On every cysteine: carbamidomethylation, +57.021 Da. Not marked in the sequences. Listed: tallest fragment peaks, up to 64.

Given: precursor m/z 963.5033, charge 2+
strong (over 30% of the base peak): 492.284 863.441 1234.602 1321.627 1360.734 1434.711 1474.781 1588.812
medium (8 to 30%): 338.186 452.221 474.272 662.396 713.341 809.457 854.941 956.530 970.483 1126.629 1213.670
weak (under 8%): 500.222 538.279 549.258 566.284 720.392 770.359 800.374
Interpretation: TVHNNFSGLFFGLPFTK 99%
Elemental formula: C93H132N22O23
Monoisotopic mass: 1924.9836 Da
Share of listed intensity explained: 90%
Backbone bonds with an ion: 11 of 16
Source protein: Rhodanese-like domain-containing protein 9, chloroplastic (STR9, O48529)
Protein positions: 106-122
Order not fixed by the main ion series: T1-V2, G8-L9, P14-K17
Assigned peaks: 492.284 is y4, 662.396 is y6, 809.457 is y7, 956.530 is y8, 1126.629 is y10, 1213.670 is y11, 1360.734 is y12, 1474.781 is y13, 1588.812 is y14, 863.441 is y15²⁺, 338.186 is b3, 452.221 is b4, 713.341 is b6, 800.374 is b7, 970.483 is b9, 1321.627 is b12, 1434.711 is b13, 474.272 is y4-H2O, 854.941 is y15-NH3²⁺

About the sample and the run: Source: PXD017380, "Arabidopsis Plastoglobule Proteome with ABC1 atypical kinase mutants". The sample comes from Arabidopsis thaliana. Experimental condition: strain: Col-0; time: 2.5 weeks growth; medium: soil, 16 hour photoperiod. Protease used: trypsin. These spectra were measured on Q Exactive.